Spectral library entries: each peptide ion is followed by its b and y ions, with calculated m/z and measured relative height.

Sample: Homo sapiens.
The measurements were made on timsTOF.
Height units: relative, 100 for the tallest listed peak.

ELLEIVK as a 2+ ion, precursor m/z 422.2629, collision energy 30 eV
> 243.134	40.3 (b2)
> 246.181	53.5 (y2)
> 356.218	53.5 (b3)
> 359.265	44.7 (y3)
> 488.308	56.0 (y4)
> 601.392	100.0 (y5)
> 714.476	50.3 (y6)

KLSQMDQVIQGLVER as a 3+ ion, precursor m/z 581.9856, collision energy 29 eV
> 403.230	65.0 (y3)
> 465.739	100.0 (b8^2)
> 516.314	56.0 (y4)
> 573.336	91.0 (y5)
> 701.394	61.0 (y6)
> 703.344	62.0 (b6)
> 814.478	9.0 (y7)
> 831.403	19.0 (b7)
> 930.471	27.0 (b8)
> 1156.632	34.0 (y10)

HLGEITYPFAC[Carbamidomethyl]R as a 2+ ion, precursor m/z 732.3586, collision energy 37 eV
> 251.150	80.2 (b2)
> 406.187	48.4 (y3)
> 437.214	85.7 (b4)
> 550.298	17.5 (b5)
> 553.255	100.0 (y4)
> 650.308	34.9 (y5)
> 651.346	71.4 (b6)
> 813.371	61.1 (y6)
> 814.409	61.9 (b7)
> 911.462	79.3 (b8)
> 914.419	77.8 (y7)
> 1027.503	15.1 (y8)
> 1213.567	18.2 (y10)
> 1326.651	50.0 (y11)

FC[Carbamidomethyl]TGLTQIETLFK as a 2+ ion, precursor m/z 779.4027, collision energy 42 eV
> 294.181	19.2 (y2)
> 308.106	53.6 (b2)
> 407.265	23.5 (y3)
> 409.154	24.6 (b3)
> 466.175	20.0 (b4)
> 508.313	54.7 (y4)
> 579.260	9.4 (b5)
> 637.356	56.6 (y5)
> 680.307	4.9 (b6)
> 750.440	45.6 (y6)
> 808.366	11.5 (b7)
> 878.498	35.1 (y7)
> 921.450	8.9 (b8)
> 979.546	100.0 (y8)
> 1050.492	2.4 (b9)
> 1092.630	12.3 (y9)
> 1149.651	58.6 (y10)
> 1151.540	4.2 (b10)
> 1250.699	48.0 (y11)
> 1264.624	1.4 (b11)
> 1410.730	3.9 (y12)
> 1411.693	2.5 (b12)

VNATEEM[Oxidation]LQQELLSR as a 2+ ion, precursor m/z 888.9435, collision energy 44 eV
> 262.151	57.1 (y2)
> 375.235	100.0 (y3)
> 488.319	49.1 (y4)
> 617.362	39.1 (y5)
> 745.420	67.7 (y6)
> 791.324	38.5 (b7)
> 873.479	67.1 (y7)
> 904.408	46.0 (b8)
> 986.563	40.4 (y8)
> 1289.568	16.8 (b11)
> 1515.736	42.8 (b13)

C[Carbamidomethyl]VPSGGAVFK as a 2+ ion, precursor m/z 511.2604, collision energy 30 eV
> 260.106	38.9 (b2)
> 294.181	25.8 (y2)
> 393.250	32.3 (y3)
> 521.308	31.3 (y5)
> 578.330	49.5 (y6)
> 629.271	21.7 (b7)
> 665.362	66.7 (y7)
> 762.414	100.0 (y8)

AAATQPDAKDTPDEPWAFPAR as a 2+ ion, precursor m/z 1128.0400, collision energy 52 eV
> 315.166	11.2 (b4)
> 443.225	67.4 (b5)
> 561.314	100.0 (y5)
> 655.305	50.6 (b7)
> 726.342	41.6 (b8)
> 844.446	42.7 (y7)
> 969.464	48.3 (b10)
> 973.489	65.2 (y8)
> 1070.511	69.7 (b11)
> 1185.569	48.3 (y10)
> 1401.643	21.4 (y12)
> 1411.634	60.7 (b14)

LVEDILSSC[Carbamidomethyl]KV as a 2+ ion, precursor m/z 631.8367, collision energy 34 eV
> 213.160	8.1 (b2)
> 342.202	100.0 (b3)
> 580.276	9.6 (y5)
> 693.360	3.2 (y6)
> 806.444	7.2 (y7)
> 921.471	6.8 (y8)
> 1050.514	9.6 (y9)
> 1149.582	15.1 (y10)

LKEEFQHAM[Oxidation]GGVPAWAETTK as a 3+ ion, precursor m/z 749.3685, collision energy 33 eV
> 452.232	100.0 (y8^2)
> 565.769	43.5 (b9^2)
> 622.790	37.7 (b11^2)
> 756.369	45.8 (b14^2)
> 884.927	23.3 (b16^2)
> 903.457	32.7 (y8)
> 938.438	34.5 (y17^2)
> 1059.547	20.2 (y10)
> 1067.007	60.5 (y19^2)

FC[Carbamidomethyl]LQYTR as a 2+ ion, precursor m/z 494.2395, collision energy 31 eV
> 308.106	13.3 (b2)
> 421.190	14.7 (b3)
> 439.230	25.5 (y3)
> 567.289	45.3 (y4)
> 680.373	100.0 (y5)
> 712.312	5.8 (b5)
> 840.403	29.1 (y6)

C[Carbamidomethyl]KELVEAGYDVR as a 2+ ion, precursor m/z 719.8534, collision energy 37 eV
> 418.175	100.0 (b3)
> 531.260	33.3 (b4)
> 630.328	45.1 (b5)
> 680.336	43.2 (y6)
> 759.371	23.5 (b6)
> 809.379	36.4 (y7)
> 908.447	52.5 (y8)
> 1021.531	24.7 (y9)
> 1150.574	17.3 (y10)

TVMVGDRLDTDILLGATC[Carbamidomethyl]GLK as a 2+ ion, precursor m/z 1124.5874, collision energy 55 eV
> 477.249	100.0 (y4)
> 488.254	66.3 (b5)
> 578.297	64.1 (y5)
> 649.334	50.6 (y6)
> 706.355	64.1 (y7)
> 819.439	88.8 (y8)
> 987.493	85.4 (b9)
> 1045.607	73.0 (y10)

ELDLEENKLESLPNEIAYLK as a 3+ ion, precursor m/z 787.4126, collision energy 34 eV
> 358.161	77.1 (b3)
> 423.260	38.5 (y3)
> 474.263	100.0 (y8^2)
> 486.238	63.1 (b8^2)
> 494.297	66.4 (y4)
> 600.288	56.5 (b5)
> 607.301	72.9 (b10^2)
> 607.381	25.4 (y5)
> 650.817	42.6 (b11^2)
> 707.359	86.9 (b12^2)
> 729.330	74.6 (b6)
> 759.432	38.5 (y13^2)
> 816.454	44.3 (y14^2)
> 843.373	68.0 (b7)
> 850.467	7.4 (y7)
> 880.975	79.5 (y15^2)
> 945.496	63.1 (y16^2)
> 947.520	43.4 (y8)
> 969.489	7.4 (b17^2)
> 971.468	36.9 (b8)
> 1002.038	58.2 (y17^2)
> 1059.552	56.5 (y18^2)
> 1060.604	68.8 (y9)
> 1084.552	22.9 (b9)
> 1147.636	68.0 (y10)
> 1276.678	43.4 (y11)
> 1300.627	9.0 (b11)
> 1413.711	44.3 (b12)